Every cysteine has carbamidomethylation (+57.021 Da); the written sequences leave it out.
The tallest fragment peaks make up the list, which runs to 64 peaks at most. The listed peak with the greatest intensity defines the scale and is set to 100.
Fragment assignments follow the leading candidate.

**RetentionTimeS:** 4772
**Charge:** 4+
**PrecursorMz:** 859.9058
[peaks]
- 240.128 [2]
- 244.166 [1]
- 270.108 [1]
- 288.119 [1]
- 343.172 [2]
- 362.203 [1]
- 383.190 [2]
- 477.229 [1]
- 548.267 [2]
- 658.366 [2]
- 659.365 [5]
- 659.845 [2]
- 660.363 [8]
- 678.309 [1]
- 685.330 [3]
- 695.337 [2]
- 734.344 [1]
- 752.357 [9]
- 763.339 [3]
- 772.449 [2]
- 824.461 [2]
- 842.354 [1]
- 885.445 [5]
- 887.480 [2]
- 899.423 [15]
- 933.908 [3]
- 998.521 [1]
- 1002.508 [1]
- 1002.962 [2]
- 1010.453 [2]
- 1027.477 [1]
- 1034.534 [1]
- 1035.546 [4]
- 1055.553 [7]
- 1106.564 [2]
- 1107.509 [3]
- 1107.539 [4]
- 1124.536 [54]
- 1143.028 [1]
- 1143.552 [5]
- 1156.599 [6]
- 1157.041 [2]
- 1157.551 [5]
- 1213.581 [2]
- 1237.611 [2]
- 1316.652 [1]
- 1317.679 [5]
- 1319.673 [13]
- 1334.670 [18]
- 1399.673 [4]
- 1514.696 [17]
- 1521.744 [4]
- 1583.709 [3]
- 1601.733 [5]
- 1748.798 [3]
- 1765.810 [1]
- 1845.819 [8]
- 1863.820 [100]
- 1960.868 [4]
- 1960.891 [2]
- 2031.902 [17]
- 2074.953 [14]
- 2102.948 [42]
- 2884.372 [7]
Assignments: 362.203 y3, 477.229 y4, 548.267 y5, 695.337 y6, 752.357 y7, 899.423 y8, 1027.477 y9, 1124.536 y10, 1237.611 y11, 1334.670 y12, 343.172 b3, 1213.581 b11, 1399.673 b12, 1514.696 b13, 1601.733 b14, 1748.798 b15, 1863.820 b16, 1960.868 b17, 2031.902 b18, 2102.948 b19, 1157.041 b21++, 678.309 y6-NH3, 734.344 y7-H2O, 1010.453 y9-NH3, 1107.509 y10-NH3, 1316.652 y12-H2O, 1583.709 b14-H2O, 1845.819 b16-H2O, 2074.953 a19
Peptide matches: {"ARDEANRELSAWDSFDPAAPLPQFGFADNTK": "fairly high, 90%"}
Chemical formula: C152H222N42O50; Calculated monoisotopic mass: 3435.6120 Da; Matched intensity: 74%; Bond coverage: 19 of 30; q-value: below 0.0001; Protein match: DEAD/DEAH box helicase (SMACR_01134, A0A8S8ZM46); Organism: Sordaria macrospora; Neutral mass: 3435.594 Da

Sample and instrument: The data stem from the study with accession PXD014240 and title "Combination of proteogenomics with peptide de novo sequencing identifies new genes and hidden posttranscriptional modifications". The specimen is from Sordaria macrospora. Conditions of this sample: strain: R19027 (wild type); genotype: wild type; genome: PRJNA391581; material: mycelium; time: 7 days; medium: BMM liquid medium; method: trypsin digestion, pH 8. Protein digestion was performed with trypsin.